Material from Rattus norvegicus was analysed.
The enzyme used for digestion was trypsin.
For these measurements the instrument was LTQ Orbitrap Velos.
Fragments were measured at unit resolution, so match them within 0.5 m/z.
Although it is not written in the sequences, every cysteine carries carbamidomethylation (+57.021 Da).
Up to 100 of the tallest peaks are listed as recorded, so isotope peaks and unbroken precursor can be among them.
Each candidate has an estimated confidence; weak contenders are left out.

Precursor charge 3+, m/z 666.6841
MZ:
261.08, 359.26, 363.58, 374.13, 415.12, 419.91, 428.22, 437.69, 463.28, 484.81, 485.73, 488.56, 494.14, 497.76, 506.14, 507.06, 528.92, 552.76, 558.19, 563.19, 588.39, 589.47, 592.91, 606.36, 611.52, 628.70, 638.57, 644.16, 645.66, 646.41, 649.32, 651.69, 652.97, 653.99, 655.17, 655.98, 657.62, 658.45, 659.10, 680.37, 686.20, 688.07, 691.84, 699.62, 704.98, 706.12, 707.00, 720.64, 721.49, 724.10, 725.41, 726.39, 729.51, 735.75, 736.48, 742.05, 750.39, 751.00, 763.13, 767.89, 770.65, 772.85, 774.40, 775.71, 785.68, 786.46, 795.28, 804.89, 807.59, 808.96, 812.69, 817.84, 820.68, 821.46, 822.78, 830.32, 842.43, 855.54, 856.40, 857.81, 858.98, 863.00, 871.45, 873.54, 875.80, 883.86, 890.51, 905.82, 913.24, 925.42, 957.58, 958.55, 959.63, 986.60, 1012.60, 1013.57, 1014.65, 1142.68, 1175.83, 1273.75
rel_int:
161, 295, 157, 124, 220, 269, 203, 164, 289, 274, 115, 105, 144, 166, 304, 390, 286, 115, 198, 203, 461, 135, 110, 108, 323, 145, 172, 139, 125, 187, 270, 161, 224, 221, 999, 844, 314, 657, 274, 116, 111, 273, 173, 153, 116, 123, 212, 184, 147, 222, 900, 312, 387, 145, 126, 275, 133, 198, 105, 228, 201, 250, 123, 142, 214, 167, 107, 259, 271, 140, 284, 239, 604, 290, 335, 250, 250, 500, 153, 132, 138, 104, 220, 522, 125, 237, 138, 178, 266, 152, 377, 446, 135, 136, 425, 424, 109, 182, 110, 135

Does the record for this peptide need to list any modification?
Negative.

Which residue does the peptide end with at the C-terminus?
R (arginine).

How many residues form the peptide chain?
Residue count: 18.

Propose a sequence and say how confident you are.
RIDLSSNSISSIHNDALR
Chance of being right: 99%

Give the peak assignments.
y3 = 359.26; y5 = 588.39; y6 = 725.41; y9 = 1012.60; y9++ = 507.06; y14++ = 751.00; y15++ = 807.59; b8 = 873.54; b9 = 986.60; b12 = 1273.75; b13++ = 706.12; b14++ = 763.13; b15++ = 820.68; b8-H2O = 855.54; b11-H2O = 1142.68; y5 13C = 589.47; y6 13C = 726.39; b8-H2O 13C = 856.40

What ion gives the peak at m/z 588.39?
m/z 588.39 = y5; the last 5 residues (NDALR), charge 1+.

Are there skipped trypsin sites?
The sequence shows 1: after R1.

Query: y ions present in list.
y3, y5, y6, y9, y14 and y15.

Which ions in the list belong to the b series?
b8, b9, b12, b13, b14 and b15.